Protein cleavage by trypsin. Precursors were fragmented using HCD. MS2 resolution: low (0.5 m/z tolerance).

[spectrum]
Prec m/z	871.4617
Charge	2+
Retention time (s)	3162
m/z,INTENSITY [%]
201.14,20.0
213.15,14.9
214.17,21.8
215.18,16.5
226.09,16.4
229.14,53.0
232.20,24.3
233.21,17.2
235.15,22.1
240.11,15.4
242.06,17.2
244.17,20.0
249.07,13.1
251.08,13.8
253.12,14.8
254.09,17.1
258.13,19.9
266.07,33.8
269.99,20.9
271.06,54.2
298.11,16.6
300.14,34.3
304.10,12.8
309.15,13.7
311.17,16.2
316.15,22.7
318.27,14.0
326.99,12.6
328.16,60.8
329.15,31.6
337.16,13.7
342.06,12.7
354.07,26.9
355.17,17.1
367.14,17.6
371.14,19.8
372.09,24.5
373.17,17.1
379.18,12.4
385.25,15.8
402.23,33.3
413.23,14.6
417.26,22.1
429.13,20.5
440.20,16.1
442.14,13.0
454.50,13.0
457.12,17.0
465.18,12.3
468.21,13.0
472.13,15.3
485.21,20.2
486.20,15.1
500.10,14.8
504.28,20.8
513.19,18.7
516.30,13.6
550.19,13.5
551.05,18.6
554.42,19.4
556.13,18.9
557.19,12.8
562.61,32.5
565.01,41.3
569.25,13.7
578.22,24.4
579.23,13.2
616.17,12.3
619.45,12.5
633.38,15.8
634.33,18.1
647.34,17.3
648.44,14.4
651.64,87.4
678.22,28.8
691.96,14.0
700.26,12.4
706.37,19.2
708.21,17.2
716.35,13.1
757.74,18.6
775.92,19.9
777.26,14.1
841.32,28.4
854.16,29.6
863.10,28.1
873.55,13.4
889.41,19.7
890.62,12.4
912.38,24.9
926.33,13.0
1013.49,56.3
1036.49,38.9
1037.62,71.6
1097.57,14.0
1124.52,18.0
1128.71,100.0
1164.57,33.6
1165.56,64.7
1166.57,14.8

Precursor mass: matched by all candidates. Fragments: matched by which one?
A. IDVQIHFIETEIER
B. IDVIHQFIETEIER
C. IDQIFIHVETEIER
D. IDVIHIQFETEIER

Candidate B. The counts of b and y ions that match are 12 for A, 14 for B, 6 for C and 11 for D.

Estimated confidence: 0.99
Assigned peaks:
651.64,y10++
328.16,b3
229.14,b2
1036.49,y8
300.14,a3
1164.57,y9
578.22,b5
417.26,y3
201.14,a2
889.41,y7
706.37,b6
647.34,y5
413.23,a4
304.10,y2